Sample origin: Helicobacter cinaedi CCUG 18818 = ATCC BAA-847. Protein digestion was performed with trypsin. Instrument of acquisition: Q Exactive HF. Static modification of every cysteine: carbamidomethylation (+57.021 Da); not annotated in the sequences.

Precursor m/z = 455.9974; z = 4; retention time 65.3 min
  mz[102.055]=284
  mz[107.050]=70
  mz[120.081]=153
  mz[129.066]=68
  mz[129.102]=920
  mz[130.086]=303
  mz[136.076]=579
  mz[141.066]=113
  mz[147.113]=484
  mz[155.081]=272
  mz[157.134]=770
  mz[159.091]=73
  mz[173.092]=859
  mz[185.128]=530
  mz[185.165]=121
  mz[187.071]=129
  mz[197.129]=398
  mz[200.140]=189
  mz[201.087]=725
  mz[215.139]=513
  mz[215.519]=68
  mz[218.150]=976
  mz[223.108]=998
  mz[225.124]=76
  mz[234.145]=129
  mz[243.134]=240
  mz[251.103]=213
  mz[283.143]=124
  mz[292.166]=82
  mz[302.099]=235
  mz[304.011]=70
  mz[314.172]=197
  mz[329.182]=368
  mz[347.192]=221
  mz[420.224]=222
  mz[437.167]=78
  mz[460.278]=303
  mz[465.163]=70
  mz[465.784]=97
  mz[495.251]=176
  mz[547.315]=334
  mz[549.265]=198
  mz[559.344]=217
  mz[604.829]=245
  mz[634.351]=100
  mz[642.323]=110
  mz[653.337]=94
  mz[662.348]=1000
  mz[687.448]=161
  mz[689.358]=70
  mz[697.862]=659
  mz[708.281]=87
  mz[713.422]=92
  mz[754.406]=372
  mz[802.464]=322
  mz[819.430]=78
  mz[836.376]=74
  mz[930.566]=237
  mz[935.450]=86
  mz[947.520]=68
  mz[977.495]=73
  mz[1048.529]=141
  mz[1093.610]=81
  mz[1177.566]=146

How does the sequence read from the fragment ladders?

Precursor at m/z 455.9974 and 4+, hence neutral mass 1819.960 Da.

Series: y; read from: C-terminus; start: water plus a proton (19.018):
y1 147.113: +128.095 = K
y2 218.150: +71.037 = A
y3 347.192: +129.042 = E
y4 460.278: +113.086 = L/I
y5 559.344: +99.066 = V
y6 687.448: +128.104 = K
y7 802.464: +115.016 = D
y8 930.566: +128.102 = K
y9 1093.610: +163.044 = Y
Last y ion to MH+: 727.36 = a stretch of undetermined residues

Stepping through the b ions from the N-terminus, beginning from a proton (1.007):
b2 185.128: +184.121 = possibly A + L/I
b3 314.172: +129.044 = E

b 314.172 plus y 1093.610 differs from the neutral mass plus two protons by 414.19 = a stretch of undetermined residues

Partial sequence: <gap 184.121>E<gap 414.19>YKDKVLEAK. L is written for L/I.

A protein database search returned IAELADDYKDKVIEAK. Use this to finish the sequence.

184.121 = IA (calculated 184.121)
414.19 = LADD (calculated 414.175)
Whole peptide: calculated 1819.957 Da, measured 1819.960.

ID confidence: high
What each peak is: y1+ at 147.113, y2+ at 218.150, y3+ at 347.192, y4+ at 460.278, y5+ at 559.344, y6+ at 687.448, y7+ at 802.464, y8+ at 930.566, y8++ at 465.784, y9+ at 1093.610, y9++ at 547.315, y10++ at 604.829, y11++ at 662.348, y12++ at 697.862, y13++ at 754.406, b2+ at 185.128, b3+ at 314.172, y1-H2O+ at 129.102, y1-NH3+ at 130.086, y2-H2O+ at 200.140, y3-H2O+ at 329.182, y11-H2O++ at 653.337, y12-NH3++ at 689.358, a2+ at 157.134, internal AE-CO at 173.092, internal AD at 187.071, internal AE at 201.087, internal EL-CO at 215.139, internal EL-H2O at 225.124, internal EL at 243.134, internal YK at 292.166, internal ADD at 302.099, internal ADDY at 465.163, E immonium at 102.055, Y immonium at 136.076